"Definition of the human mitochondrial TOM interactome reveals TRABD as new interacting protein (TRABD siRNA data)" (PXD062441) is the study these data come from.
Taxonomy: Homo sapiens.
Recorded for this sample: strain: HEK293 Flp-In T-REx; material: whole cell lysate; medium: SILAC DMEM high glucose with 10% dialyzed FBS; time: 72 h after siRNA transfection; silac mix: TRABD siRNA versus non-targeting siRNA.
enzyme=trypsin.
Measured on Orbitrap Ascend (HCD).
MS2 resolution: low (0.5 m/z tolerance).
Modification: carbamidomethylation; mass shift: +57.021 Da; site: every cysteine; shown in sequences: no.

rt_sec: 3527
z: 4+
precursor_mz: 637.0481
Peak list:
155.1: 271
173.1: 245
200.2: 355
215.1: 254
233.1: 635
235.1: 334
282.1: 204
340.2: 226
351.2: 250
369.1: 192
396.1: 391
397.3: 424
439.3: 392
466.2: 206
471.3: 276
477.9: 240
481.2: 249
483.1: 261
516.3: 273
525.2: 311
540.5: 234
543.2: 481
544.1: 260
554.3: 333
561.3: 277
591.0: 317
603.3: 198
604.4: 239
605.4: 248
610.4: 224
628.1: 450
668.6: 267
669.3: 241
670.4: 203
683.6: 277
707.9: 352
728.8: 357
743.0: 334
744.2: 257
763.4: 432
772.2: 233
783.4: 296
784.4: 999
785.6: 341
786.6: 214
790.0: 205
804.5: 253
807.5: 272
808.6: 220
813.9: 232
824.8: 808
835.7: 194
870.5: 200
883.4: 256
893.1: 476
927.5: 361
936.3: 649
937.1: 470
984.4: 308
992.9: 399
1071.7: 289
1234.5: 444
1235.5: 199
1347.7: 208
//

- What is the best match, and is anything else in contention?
  QAVDFLSNEGHIYSTVDDDHFK[Label:13C(6)15N(2)]
Chance of being right: 0.99

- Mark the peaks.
  155.1 is y1+ | 200.2 is b2+ | 282.1 is b3-NH3+ | 439.3 is y3+ | 554.3 is y4+ | 561.3 is b5+ | 591.0 is b11-H2O++ | 669.3 is y5+ | 743.0 is y12++ | 784.4 is y6+ | 785.6 is y6+ isotope | 883.4 is y7+ | 893.1 is y15++ | 936.3 is y16++ | 984.4 is y8+ | 992.9 is y17++ | 1234.5 is y10+ | 1235.5 is y10+ isotope | 1347.7 is y11+

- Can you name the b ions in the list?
  b2 and b5.

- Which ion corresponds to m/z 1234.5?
  The peak at m/z 1234.5 is the ion y10+, which here means the last 10 residues (YSTVDDDHFK), charge 1+.

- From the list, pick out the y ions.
  y1, y3, y4, y5, y6, y7, y8, y10, y11, y12, y15, y16 and y17.

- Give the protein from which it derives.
  Replication protein A 32 kDa subunit (RPA2, P15927), residues 244 to 265.